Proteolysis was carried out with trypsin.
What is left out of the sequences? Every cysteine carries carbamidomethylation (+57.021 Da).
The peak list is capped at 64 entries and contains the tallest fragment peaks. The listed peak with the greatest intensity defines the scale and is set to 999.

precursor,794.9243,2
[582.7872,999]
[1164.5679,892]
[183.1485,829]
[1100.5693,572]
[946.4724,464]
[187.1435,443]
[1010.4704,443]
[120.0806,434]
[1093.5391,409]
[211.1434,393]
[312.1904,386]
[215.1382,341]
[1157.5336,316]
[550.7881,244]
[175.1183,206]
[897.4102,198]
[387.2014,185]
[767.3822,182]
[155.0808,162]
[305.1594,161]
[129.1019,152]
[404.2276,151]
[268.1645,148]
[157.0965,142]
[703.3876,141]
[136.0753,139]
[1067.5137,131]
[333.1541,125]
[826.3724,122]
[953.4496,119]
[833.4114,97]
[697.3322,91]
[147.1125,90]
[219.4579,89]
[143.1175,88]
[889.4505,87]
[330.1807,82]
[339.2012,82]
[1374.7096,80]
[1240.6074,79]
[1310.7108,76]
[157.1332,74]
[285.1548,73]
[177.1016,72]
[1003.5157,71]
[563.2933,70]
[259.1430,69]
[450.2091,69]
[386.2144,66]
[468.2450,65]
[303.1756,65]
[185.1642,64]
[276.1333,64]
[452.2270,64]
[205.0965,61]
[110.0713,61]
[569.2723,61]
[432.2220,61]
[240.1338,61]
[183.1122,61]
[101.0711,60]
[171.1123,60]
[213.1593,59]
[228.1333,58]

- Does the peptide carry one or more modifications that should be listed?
  Yes, specifically oxidation on M12.

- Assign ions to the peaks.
  147.11 -> y1, 569.27 -> y5, 697.33 -> y6, 826.37 -> y7, 897.41 -> y8, 1067.51 -> y10, 1164.57 -> y11, 582.79 -> y11^2, 1374.71 -> y13, 215.14 -> b2, 312.19 -> b3, 129.10 -> y1-H2O, 833.41 -> y8-CH4SO, 1003.52 -> y10-CH4SO, 1100.57 -> y11-CH4SO, 550.79 -> y11-CH4SO^2, 1310.71 -> y13-CH4SO, 187.14 -> a2, 268.16 -> internal-IPG, 339.20 -> internal-PGLA, 468.25 -> internal-PGLAE, 101.07 -> immonium Q, 120.08 -> immonium F

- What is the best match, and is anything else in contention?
  TLPIPGLAEQAM(ox)GFK
Probability: 0.99

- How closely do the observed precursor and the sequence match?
  The theoretical m/z is 794.9238, which gives an error of +0.6 ppm.

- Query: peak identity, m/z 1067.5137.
  For m/z 1067.5137, the assignment is y10: the last 10 residues (GLAEQAMGFK), charge 1+.

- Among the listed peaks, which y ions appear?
  y1, y5, y6, y7, y8, y10, y11 and y13.